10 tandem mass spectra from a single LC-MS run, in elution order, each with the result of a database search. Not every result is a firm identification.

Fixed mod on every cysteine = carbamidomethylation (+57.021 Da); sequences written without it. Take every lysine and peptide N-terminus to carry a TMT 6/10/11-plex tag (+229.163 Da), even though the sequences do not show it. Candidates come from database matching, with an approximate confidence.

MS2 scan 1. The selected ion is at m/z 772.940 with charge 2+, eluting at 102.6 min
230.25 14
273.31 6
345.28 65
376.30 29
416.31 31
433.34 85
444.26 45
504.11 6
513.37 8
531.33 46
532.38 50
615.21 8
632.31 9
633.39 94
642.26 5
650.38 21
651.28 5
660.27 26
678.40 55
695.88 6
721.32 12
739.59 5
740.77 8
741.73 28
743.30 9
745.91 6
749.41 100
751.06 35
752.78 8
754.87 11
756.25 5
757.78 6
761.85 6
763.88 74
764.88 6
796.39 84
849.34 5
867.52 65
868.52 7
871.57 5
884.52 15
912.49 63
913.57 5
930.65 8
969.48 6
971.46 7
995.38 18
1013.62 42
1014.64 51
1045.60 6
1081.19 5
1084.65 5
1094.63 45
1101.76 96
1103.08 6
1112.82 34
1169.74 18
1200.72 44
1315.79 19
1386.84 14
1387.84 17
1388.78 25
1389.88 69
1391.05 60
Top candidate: DVSFAYTVGK
Certainty: 99%
Source protein: ABC transporter F family member 3 (PAPYR_3759, A0ABQ8UMK5); Order not fixed by the main ion series: none
Explained peaks: 345.28 b(1) | 376.30 y(1) | 416.31 a(2) | 433.34 y(2) | 444.26 b(2) | 513.37 b(3)-H2O | 531.33 b(3) | 532.38 y(3) | 633.39 y(4) | 650.38 a(4) | 660.27 b(4)-H2O | 678.40 b(4) | 749.41 b(5) | 763.88 p-H2O^2 | 796.39 y(5) | 867.52 y(6) | 868.52 y(6)+i | 884.52 a(6) | 912.49 b(6) | 913.57 b(6)+i | 995.38 b(7)-H2O | 1013.62 b(7) | 1014.64 y(7) | 1094.63 b(8)-H2O | 1101.76 y(8) | 1169.74 b(9) | 1200.72 y(9)

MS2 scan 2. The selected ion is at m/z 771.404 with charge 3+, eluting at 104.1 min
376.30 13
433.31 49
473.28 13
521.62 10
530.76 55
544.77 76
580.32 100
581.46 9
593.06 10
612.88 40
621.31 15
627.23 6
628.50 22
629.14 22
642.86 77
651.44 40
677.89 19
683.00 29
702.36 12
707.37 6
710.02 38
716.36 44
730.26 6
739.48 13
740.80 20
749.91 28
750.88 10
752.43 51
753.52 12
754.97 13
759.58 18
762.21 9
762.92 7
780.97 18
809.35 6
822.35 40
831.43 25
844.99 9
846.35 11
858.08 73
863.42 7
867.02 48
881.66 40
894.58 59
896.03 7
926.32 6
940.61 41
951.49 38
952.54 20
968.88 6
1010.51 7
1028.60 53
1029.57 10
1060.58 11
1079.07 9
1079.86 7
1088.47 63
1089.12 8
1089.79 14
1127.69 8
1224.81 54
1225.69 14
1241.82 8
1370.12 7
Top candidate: YVEGTDGHPVFETAFGK
Certainty: 99%
Source protein: Beta-alanine synthase (PAPYR_7641, A0ABQ8UCJ0); Order not fixed by the main ion series: Y1-E3, G4-D6
Explained peaks: 376.30 y(1) | 433.31 y(2) | 544.77 b(8)^2 | 580.32 y(3) | 581.46 y(3)+i | 612.88 y(9)^2 | 621.31 b(3) | 642.86 b(10)^2 | 651.44 y(4) | 707.37 b(11)-H2O^2 | 710.02 y(11)^2 | 716.36 b(11)^2 | 752.43 y(5) | 753.52 y(5)+i | 780.97 b(12)^2 | 831.43 b(13)^2 | 846.35 y(14)^2 | 858.08 b(14)-H2O^2 | 863.42 y(6)-H2O | 867.02 b(14)^2 | 881.66 y(6) | 894.58 b(6) | 940.61 b(15)^2 | 951.49 b(7) | 952.54 b(7)+i | 968.88 b(16)^2 | 1010.51 y(7)-H2O | 1028.60 y(7) | 1029.57 y(7)+i | 1088.47 b(8) | 1127.69 y(8) | 1224.81 y(9) | 1225.69 y(9)+i

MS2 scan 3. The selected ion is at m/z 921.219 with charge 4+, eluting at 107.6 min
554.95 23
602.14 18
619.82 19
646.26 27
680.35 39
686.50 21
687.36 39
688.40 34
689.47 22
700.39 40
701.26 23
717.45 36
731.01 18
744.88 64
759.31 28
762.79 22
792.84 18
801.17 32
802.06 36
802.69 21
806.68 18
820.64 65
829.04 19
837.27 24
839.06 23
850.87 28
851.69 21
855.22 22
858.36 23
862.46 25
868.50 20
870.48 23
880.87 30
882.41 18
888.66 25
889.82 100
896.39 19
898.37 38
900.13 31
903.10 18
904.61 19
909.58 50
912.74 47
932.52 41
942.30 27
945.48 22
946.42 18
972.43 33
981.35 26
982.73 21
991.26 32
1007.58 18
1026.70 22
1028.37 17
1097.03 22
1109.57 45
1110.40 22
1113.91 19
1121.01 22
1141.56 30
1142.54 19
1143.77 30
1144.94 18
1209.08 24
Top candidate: NNVCYLNDHEIVYPIAGTAVVHNVVNNEQR via the M+1 peak
Certainty: 99%
Source protein: 77 kDa echinoderm microtubule-associated protein (PAPYR_3191, A0ABQ8UN01); Order not fixed by the main ion series: N1-C4, Y5-D8, I11-V12, P14-V21, V25-R30
Explained peaks: 680.35 b(9)^2 | 717.45 b(4) | 744.88 b(10)^2 | 759.31 y(6) | 820.64 y(22)^3 | 858.36 y(7) | 862.46 b(5)-H2O | 909.58 y(17)^2 | 932.52 b(13)^2 | 972.43 y(8) | 991.26 y(18)^2 | 1097.03 y(20)^2 | 1109.57 y(9) | 1110.40 y(9)+i

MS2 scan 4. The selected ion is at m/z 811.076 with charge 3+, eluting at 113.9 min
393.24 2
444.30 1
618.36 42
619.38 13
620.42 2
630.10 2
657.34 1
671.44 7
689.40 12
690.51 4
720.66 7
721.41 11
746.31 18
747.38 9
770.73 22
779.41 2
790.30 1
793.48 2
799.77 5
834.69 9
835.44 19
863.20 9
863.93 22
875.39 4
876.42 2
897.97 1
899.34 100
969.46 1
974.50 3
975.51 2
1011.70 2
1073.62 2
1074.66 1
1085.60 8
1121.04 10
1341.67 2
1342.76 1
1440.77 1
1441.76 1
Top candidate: GM[Oxidation]TTDAYTGDVVVEGAPQFAR via the M+1 peak
Certainty: 90%
Source protein: Uncharacterized protein (PAPYR_7483, A0ABQ8UD57); Order not fixed by the main ion series: G1-V11, P17-Q18, F19-R21
Explained peaks: 393.24 y(3) | 618.36 y(5) | 619.38 y(5)+i | 671.44 y(6)-H2O | 689.40 y(6) | 690.51 y(6)+i | 746.31 y(7) | 747.38 y(7)+i | 875.39 y(8) | 876.42 y(8)+i | 974.50 y(9) | 975.51 y(9)+i | 1073.62 y(10) | 1074.66 y(10)+i

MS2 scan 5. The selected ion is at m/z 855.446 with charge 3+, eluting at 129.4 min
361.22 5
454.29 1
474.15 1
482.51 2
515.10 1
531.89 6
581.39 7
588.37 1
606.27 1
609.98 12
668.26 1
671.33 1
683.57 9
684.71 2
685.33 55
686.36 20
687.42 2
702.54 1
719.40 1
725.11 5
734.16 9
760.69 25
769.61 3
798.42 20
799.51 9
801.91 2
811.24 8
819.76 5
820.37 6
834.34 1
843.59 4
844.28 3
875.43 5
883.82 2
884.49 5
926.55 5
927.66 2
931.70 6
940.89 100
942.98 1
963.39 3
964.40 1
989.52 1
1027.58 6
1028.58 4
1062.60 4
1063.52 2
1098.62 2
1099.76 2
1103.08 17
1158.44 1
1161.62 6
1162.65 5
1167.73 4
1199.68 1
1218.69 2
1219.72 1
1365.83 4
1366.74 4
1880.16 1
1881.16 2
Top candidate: Q[Deamidated]SPQYEVVGFTATQIPNIEGR
Certainty: 75%
Alternatives: QSPQ[Deamidated]YEVVGFTATQIPNIEGR - 25%
Source protein: Cobalamin synthesis protein P47K (PAPYR_6463, A0ABQ8UME8)
Explained peaks for the first candidate: 361.22 y(3) | 531.89 b(7)^2 | 581.39 b(8)^2 | 588.37 y(5) | 609.98 b(9)^2 | 683.57 b(10)^2 | 685.33 y(6) | 686.36 y(6)+i | 725.11 b(11)-H2O^2 | 734.16 b(11)^2 | 760.69 b(12)-H2O^2 | 769.61 b(12)^2 | 798.42 y(7) | 799.51 y(7)+i | 926.55 y(8) | 927.66 y(8)+i | 931.70 b(15)-H2O^2 | 940.89 b(15)^2 | 963.39 b(6) | 964.40 b(6)+i | 1027.58 y(9) | 1028.58 y(9)+i | 1062.60 b(7) | 1063.52 b(7)+i | 1098.62 y(10) | 1099.76 y(10)+i | 1161.62 b(8) | 1162.65 b(8)+i | 1199.68 y(11) | 1218.69 b(9) | 1219.72 b(9)+i | 1365.83 b(10) | 1366.74 b(10)+i

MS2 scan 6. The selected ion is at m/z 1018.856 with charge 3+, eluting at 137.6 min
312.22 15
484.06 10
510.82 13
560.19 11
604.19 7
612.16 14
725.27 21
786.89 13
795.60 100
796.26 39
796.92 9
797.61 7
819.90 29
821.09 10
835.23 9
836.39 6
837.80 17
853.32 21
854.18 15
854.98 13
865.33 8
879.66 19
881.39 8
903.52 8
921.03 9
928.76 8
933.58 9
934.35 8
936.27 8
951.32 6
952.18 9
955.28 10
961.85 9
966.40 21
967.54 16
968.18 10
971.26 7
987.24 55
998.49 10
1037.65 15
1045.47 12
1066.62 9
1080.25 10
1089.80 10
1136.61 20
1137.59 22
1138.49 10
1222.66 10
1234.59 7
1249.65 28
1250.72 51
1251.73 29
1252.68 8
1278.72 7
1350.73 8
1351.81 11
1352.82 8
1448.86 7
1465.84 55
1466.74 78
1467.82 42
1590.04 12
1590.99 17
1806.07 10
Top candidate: LFNCN[Deamidated]GTVITDPELGQVIQLQGDHR
Certainty: 95%
Source protein: Translation initiation factor SUI1 family protein (PAPYR_11317, A0ABQ8U6V9); Order not fixed by the main ion series: L1-N3, C4-N5, G6-T7, P12-L14, G15-V17, I18-Q19, Q21-D23, H24-R25
Explained peaks: 312.22 y(2) | 484.06 y(8)^2 or y(4) | 604.19 b(3) | 612.16 y(5) | 725.27 y(6) | 795.60 y(14)^2 | 853.32 y(7) or y(15)^2 | 879.66 b(5) | 903.52 y(16)^2 | 951.32 y(17)-H2O^2 | 966.40 y(8) | 967.54 y(8)+i | 1037.65 b(7) | 1045.47 b(17)^2 | 1136.61 b(8) | 1249.65 b(9) | 1250.72 y(11) | 1251.73 y(11)+i | 1350.73 b(10) | 1448.86 b(11)-NH3 | 1465.84 b(11) | 1590.04 y(14) | 1806.07 y(16)

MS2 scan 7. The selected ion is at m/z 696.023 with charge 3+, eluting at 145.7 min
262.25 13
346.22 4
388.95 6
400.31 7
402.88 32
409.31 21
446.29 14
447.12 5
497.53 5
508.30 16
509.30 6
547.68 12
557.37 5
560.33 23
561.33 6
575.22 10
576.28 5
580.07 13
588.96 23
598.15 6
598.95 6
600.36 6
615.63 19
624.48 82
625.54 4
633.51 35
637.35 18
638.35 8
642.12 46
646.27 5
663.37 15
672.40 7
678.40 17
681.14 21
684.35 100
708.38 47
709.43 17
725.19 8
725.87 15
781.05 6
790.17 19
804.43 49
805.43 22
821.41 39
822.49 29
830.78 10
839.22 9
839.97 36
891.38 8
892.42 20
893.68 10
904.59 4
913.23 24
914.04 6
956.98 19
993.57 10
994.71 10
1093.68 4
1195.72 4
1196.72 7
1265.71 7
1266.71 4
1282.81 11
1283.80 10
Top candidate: AVCMISN[Deamidated]STAIAEVFSR
Certainty: 95%
Source protein: Tubulin alpha chain (PAPYR_3322, A0ABQ8UMB2); Order not fixed by the main ion series: M4-I5, N7-S8, S16-R17
Explained peaks: 262.25 y(2) | 400.31 b(2) | 402.88 b(5)^2 | 409.31 y(3) | 497.53 y(9)^2 | 508.30 y(4) | 509.30 y(4)+i | 547.68 b(8)^2 | 560.33 b(3) | 561.33 b(3)+i | 588.96 b(9)-H2O^2 | 624.48 b(10)-H2O^2 | 633.51 b(10)^2 | 637.35 y(5) | 638.35 y(5)+i | 642.12 y(12)^2 | 663.37 a(4) | 681.14 b(11)-H2O^2 | 708.38 y(6) | 709.43 y(6)+i | 781.05 b(13)-H2O^2 | 790.17 b(13)^2 | 804.43 b(5) | 805.43 b(5)+i | 821.41 y(7) | 891.38 b(6) | 892.42 y(8) | 893.68 y(16)^2 | 913.23 b(15)^2 | 993.57 y(9) | 1093.68 b(8) | 1195.72 y(11) | 1265.71 b(10) | 1266.71 b(10)+i

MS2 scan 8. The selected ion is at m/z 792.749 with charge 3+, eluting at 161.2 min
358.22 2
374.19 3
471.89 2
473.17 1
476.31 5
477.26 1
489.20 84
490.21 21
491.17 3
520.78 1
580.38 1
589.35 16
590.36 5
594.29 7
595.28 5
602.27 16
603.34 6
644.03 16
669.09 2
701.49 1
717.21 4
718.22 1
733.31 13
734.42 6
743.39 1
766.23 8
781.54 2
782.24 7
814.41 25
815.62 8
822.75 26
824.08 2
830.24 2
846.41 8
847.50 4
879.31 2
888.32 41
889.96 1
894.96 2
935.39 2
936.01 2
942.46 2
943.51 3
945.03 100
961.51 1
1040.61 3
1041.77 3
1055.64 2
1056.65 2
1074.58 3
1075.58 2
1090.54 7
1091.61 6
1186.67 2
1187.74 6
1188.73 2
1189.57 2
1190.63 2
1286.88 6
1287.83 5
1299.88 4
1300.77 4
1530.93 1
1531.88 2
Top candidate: FVLPGAPEFVN[Deamidated]EIMIPCGR
Certainty: 98%
Source protein: Pyruvate:ferredoxin oxidoreductase (PAPYR_5359, A0ABQ8UHW7); Order not fixed by the main ion series: F1-V2, P4-A6, P7-E8, N11-E12, P16-R19
Explained peaks: 374.19 y(3)-H2O | 476.31 b(2) | 477.26 b(2)+i | 489.20 y(4) | 490.21 y(4)+i | 589.35 b(3) | 590.36 b(3)+i | 594.29 b(9)^2 | 602.27 y(5) | 603.34 y(5)+i | 644.03 b(10)^2 | 733.31 y(6) | 734.42 y(6)+i | 766.23 b(12)^2 | 814.41 b(6) | 822.75 b(13)^2 | 846.41 y(7) | 847.50 y(7)+i | 888.32 b(14)^2 | 1040.61 b(8) | 1090.54 y(9) | 1091.61 y(9)+i | 1187.74 b(9) | 1188.73 b(9)+i

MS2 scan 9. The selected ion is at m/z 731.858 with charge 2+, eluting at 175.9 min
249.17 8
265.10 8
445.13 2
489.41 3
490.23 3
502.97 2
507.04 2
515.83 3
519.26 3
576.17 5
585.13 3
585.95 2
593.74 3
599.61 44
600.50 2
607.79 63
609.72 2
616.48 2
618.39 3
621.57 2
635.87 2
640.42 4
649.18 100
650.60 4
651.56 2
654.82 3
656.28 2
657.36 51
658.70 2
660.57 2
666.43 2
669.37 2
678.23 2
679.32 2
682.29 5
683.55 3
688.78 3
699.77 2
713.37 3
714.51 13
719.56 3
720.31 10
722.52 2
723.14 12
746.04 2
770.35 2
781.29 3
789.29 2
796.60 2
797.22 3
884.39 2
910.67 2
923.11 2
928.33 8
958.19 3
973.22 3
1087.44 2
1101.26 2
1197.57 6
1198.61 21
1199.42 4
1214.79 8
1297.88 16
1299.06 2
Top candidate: FICMFGNVVM[Oxidation]
Certainty: 45%
Alternatives: FICM[Oxidation]FGNVVM - 25%
Explained peaks for the first candidate: 265.10 y(2) | 682.29 y(6) | 723.14 p-H2O^2 | 781.29 b(4) | 928.33 b(5) | 973.22 y(8) | 1198.61 b(8) | 1199.42 b(8)+i | 1297.88 b(9) | 1299.06 b(9)+i

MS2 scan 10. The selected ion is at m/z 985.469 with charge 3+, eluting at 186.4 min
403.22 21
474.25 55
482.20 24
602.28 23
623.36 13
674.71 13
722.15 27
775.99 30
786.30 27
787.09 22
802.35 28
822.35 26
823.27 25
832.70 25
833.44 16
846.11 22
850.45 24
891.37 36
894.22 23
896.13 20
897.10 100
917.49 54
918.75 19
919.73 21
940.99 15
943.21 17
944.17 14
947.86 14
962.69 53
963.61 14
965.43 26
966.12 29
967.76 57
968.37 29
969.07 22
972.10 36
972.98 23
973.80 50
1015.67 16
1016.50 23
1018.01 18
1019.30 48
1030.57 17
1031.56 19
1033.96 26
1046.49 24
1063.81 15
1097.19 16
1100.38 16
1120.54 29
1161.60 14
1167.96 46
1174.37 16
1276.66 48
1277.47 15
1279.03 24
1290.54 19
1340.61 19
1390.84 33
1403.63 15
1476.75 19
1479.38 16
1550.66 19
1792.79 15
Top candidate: LMGSEEDSEDDLLEMLDSLQAEVR via the M+1 peak
Certainty: 90%
Source protein: Uncharacterized protein (PAPYR_1288, A0ABQ8UX21); Order not fixed by the main ion series: L1-L12, S18-L19, Q20-A21, V23-R24
Explained peaks: 403.22 y(3) | 474.25 y(4) or b(2) | 602.28 y(5) | 775.99 b(12)^2 | 802.35 y(7) | 832.70 b(13)^2 | 897.10 b(14)^2 | 917.49 y(8) | 962.69 b(15)^2 | 1019.30 b(16)^2 | 1030.57 y(9) | 1161.60 y(10) | 1290.54 y(11) | 1340.61 b(22)^2 | 1403.63 y(12) | 1550.66 b(12) | 1792.79 b(14)

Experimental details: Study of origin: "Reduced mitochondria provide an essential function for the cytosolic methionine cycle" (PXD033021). Organism: Paratrimastix pyriformis. The sample: material: cells; tmt channels: differential centrifugation subcellular fractions (LOPIT). The proteins had been digested by trypsin. Acquisition details: instrument Orbitrap Fusion, fragmentation CID. MS2 resolution: low (0.5 m/z tolerance).